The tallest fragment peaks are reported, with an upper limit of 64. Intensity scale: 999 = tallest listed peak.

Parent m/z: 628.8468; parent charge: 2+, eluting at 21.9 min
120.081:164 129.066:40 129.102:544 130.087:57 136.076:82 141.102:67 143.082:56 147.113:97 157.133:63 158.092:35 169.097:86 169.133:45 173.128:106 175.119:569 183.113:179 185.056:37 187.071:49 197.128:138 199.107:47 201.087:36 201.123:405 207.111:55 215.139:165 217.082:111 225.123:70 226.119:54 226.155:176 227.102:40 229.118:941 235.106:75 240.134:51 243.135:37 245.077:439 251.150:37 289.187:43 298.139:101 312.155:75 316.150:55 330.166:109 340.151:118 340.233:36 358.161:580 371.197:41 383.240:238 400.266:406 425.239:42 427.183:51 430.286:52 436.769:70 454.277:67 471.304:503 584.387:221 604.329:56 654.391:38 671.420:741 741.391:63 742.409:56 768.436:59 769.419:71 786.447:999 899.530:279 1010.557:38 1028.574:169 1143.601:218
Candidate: IDEIDSIAPKR
How sure: 99%
Elemental formula: C54H93N15O19; Monoisotopic mass: 1255.6772 Da; Mass error: +1.5 ppm; Share of listed intensity explained: 75%; Cleavages seen: 9 of 10; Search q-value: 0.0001; Precursor neutral mass: 1255.679 Da; Cleavage: one end was not made by the enzyme; Order not shown by the fragments: P9-K10
Marked peaks: 175.119 [y1]; 400.266 [y3]; 471.304 [y4]; 584.387 [y5]; 671.420 [y6]; 786.447 [y7]; 899.530 [y8]; 1028.574 [y9]; 1143.601 [y10]; 229.118 [b2]; 358.161 [b3]; 158.092 [y1-NH3]; 383.240 [y3-NH3]; 454.277 [y4-NH3]; 654.391 [y6-NH3]; 768.436 [y7-H2O]; 769.419 [y7-NH3]; 1010.557 [y9-H2O]; 340.151 [b3-H2O]; 201.123 [a2]; 330.166 [a3]; 141.102 [AP-CO internal]; 169.097 [AP internal]; 215.139 [EI-CO internal]; 217.082 [DE-CO internal]; 225.123 [EI-H2O internal]; 226.155 [PK internal]; 243.135 [EI internal]; 245.077 [DE internal]; 298.139 [IDS-H2O internal]; 316.150 [IDS internal]

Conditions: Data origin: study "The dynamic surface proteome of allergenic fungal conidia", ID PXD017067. Sample conditions: organism: Alternaria alternata; material: resting conidia. Proteolytic enzyme: trypsin. Acquisition was done on Q Exactive.